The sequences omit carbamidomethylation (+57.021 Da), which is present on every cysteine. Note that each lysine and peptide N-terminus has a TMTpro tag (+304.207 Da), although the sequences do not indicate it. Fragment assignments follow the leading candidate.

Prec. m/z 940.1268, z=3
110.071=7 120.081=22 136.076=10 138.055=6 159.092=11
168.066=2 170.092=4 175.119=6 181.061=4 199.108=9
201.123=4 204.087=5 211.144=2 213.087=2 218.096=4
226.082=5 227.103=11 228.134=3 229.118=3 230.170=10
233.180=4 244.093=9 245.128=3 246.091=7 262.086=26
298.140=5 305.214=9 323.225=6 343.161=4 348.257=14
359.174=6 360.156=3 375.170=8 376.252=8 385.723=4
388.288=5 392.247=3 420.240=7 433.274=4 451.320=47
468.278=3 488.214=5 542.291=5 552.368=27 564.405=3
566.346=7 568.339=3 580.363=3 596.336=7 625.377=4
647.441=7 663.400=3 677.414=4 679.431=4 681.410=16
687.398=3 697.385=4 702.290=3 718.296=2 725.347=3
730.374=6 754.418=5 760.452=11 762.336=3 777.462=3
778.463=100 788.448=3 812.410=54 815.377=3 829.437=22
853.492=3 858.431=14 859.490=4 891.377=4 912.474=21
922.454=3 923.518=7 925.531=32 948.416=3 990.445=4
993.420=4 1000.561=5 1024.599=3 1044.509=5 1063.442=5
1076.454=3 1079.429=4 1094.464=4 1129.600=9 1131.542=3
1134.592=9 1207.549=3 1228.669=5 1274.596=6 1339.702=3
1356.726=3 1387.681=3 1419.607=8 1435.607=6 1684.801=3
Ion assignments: 175.12 (y1) | 625.38 (y5) | 754.42 (y6) | 853.49 (y7) | 1000.56 (y8) | 1129.60 (y9) | 1228.67 (y10) | 1356.73 (y11) | 468.28 (b1) | 730.37 (b3) | 858.43 (b4) | 1044.51 (b5) | 1131.54 (b6) | 1339.70 (y11-NH3) | 110.07 (H immonium) | 120.08 (F immonium) | 136.08 (Y immonium) | 159.09 (W immonium) | 305.21 (whole tag)
Ranking:
1. YFDQWSESDQVEFVEHLISR (very strong)
PTMs: only the fixed ones | Formula: C122[13C]7H185N29[15N]2O40 | Monoisotopic mass: 2817.3571 Da | Error: +0.5 ppm | Matched intensity: 16% | Bonds covered: 13 of 19 | Protein match: F-box and WD repeat domain containing 11 (Fbxw11, A0A8I6GIW9) | Location: 103-122 | Species: Rattus norvegicus | Order not shown by the fragments: F2-D3, E7-D9, H16-S19

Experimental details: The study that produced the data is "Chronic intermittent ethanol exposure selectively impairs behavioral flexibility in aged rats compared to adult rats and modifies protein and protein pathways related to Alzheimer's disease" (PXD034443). The material is from Rattus norvegicus. Recorded for this sample: material: hippocampus; time: young adult (8 weeks old at start); tmt mix: ethanol gavage and water gavage rats; fraction: 21. The protein sample was treated with trypsin for digestion. For these measurements the instrument was Q Exactive HF.